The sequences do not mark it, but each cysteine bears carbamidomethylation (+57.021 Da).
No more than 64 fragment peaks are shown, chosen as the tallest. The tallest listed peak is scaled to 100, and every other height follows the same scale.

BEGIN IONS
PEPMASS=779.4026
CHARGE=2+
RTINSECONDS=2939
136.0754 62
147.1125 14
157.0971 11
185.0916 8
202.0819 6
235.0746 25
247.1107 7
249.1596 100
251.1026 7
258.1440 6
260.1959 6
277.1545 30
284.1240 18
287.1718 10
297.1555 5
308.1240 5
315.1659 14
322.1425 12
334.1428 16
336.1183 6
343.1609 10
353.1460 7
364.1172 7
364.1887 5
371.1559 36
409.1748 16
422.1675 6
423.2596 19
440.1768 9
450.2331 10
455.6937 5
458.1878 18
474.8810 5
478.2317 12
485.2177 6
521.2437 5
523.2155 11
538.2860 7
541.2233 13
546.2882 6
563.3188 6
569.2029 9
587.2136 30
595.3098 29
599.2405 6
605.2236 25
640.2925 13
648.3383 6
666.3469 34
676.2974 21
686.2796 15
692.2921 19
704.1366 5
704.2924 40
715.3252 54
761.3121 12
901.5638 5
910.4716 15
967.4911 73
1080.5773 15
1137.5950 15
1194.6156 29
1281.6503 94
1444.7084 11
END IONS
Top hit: IYSGGLGMLAGDYLK
Match confidence: 99%
Close rivals: none in contention
Molecular formula: C71H112N16O21S | Calculated monoisotopic mass: 1556.7909 Da | Share of listed intensity explained: 54% | Order not fixed by the main ion series: M8-L9
Annotation: Y immonium = 136.0754; y1 = 147.1125; int SGG = 202.0819; a2 = 249.1596; int YS = 251.1026; y2 = 260.1959; b2 = 277.1545; int YSG = 308.1240; int SGGL = 315.1659; int GDY = 336.1183; b3 = 364.1887; y3 = 423.2596; a5 = 450.2331; b5 = 478.2317; y4 = 538.2860; y5 = 595.3098; b7 = 648.3383; y6 = 666.3469; y8 = 910.4716; y9 = 967.4911; y10 = 1080.5773; y11 = 1137.5950; y12 = 1194.6156; y13 = 1281.6503; y14 = 1444.7084

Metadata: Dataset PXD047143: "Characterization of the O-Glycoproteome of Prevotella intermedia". The sample originates from Prevotella intermedia ATCC 25611 = DSM 20706. The sample: strain: ATCC 25611. Proteolysis: trypsin. The peptides were measured on Orbitrap Fusion Lumos.